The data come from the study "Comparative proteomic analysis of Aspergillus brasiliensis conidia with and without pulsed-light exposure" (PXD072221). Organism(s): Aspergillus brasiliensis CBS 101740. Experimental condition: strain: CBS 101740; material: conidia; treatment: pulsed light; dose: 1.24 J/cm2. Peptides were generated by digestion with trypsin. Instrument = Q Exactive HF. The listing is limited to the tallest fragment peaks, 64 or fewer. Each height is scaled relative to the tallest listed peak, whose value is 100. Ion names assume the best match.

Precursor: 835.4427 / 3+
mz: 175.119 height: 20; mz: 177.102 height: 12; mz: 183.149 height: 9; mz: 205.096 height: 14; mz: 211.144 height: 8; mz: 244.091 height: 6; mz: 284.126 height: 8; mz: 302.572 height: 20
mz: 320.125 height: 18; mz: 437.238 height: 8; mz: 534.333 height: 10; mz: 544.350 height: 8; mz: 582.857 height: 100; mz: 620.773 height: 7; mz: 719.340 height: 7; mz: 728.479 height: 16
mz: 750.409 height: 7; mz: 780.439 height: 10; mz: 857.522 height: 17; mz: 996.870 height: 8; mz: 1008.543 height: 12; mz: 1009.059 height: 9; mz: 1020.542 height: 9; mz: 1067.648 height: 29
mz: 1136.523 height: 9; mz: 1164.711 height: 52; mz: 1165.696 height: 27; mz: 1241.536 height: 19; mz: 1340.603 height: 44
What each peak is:
175.119 y1 +R
544.350 y4 +LQK
728.479 y6 +AI
857.522 y7 +E
1067.648 y9 +PL
534.333 y9^2+
1164.711 y10 +P
582.857 y10^2+
205.096 b2 +GF
320.125 b3 +D
1241.536 b12
1340.603 b13 +V
719.340 b14^2+ +P
177.102 a2
183.149 internal-PL-CO
211.144 internal-PL
437.238 internal-PPLE
Candidate: GFDIDGVEGHDVVPPLEAILQKR (good, 90%)
Chemical formula: C112H178N30O35; Matched intensity: 75%; Bonds covered: 9 of 22; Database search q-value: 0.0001; Order not shown by the fragments: G1-F2, I4-V12, P15-L16, A18-I19, L20-K22